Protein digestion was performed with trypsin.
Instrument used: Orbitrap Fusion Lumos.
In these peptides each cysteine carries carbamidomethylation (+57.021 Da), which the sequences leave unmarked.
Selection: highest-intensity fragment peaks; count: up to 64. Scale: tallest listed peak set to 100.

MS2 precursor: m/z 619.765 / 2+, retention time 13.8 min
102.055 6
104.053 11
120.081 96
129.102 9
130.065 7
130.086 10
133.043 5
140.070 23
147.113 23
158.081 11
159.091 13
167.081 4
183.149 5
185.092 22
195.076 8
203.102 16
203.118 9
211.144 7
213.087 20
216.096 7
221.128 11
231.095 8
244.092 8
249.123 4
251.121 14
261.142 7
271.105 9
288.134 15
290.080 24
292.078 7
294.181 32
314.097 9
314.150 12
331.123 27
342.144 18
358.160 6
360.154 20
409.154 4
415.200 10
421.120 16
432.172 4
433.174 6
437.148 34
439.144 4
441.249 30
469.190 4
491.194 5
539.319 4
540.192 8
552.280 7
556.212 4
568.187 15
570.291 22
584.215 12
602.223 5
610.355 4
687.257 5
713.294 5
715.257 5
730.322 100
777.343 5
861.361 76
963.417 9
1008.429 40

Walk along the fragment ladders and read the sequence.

Precursor record: m/z 619.765 | charge 2+ | neutral mass 1237.515 Da.

y ions in order from the C-terminus, measured from water plus a proton (19.018):
y1 147.113: +128.095 = K
y2 294.181: +147.068 = F
y3 441.249: +147.068 = F
y4 570.291: +129.042 = E
y5 730.322: +160.031 = C(+57.02)
y6 861.361: +131.039 = M
y7 1008.429: +147.068 = F
From the end of the y ladder to the whole peptide (MH+): 230.09 = a mass that would fit E + T, or M + V

These steps get as far as <gap 230.09>FMCEFFK, leaving the gaps open.

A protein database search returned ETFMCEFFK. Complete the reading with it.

ET weighs 230.090, for the gap of 230.09.
Its calculated mass is 1237.515 Da, and the precursor gives 1237.515.

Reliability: 0.99
Matched peaks: 147.113 y1, 294.181 y2, 441.249 y3, 570.291 y4, 730.322 y5, 861.361 y6, 1008.429 y7, 231.095 b2, 129.102 y1-H2O, 130.086 y1-NH3, 552.280 y4-H2O, 713.294 y5-NH3, 213.087 b2-H2O, 360.154 b3-H2O, 491.194 b4-H2O, 102.055 a1, 203.102 a2, 221.128 TF-CO internal, 249.123 TF internal, 290.080 CE internal, 292.078 MC internal, 421.120 MCE internal, 437.148 CEF internal, 439.144 FMC internal, 540.192 TFMC internal, 568.187 FMCE internal, 584.215 CEFF internal, 104.053 immonium M, 120.081 immonium F, 133.043 immonium C(cam)